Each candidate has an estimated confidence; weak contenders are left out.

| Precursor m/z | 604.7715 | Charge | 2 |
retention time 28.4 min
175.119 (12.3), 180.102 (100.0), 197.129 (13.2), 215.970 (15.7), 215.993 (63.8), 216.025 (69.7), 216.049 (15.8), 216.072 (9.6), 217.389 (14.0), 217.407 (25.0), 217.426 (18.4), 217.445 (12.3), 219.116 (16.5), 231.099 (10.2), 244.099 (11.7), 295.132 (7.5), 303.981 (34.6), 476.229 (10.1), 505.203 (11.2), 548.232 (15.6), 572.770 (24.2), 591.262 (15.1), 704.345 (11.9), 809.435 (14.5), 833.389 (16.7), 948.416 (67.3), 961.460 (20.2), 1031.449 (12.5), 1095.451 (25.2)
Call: IM(+15.99)DEIDEEAK
Estimated confidence: 0.99
Formula: C49H81N11O22S; Calculated mass: 1207.5278 Da; Precursor mass error: +0.5 ppm; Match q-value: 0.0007; Precursor neutral mass: 1207.528 Da
Matched peaks:
mz,ion
591.262,y5+
704.345,y6+
833.389,y7+
948.416,y8+
1095.451,y9+
548.232,y9++
1031.449,y9-CH4SO+
197.129,b2-CH4SO+
572.770,precursor-CH4SO++

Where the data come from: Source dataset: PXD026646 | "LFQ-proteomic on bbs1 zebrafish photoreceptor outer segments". Sample species: Danio rerio. Recorded for this sample: material: photoreceptor outer segments (retina); genotype: wild type sibling; time: adult, 5 months; extract: sucrose gradient enriched outer segments. The proteins underwent trypsin digestion. MS/MS on Q Exactive HF, fragmentation by HCD.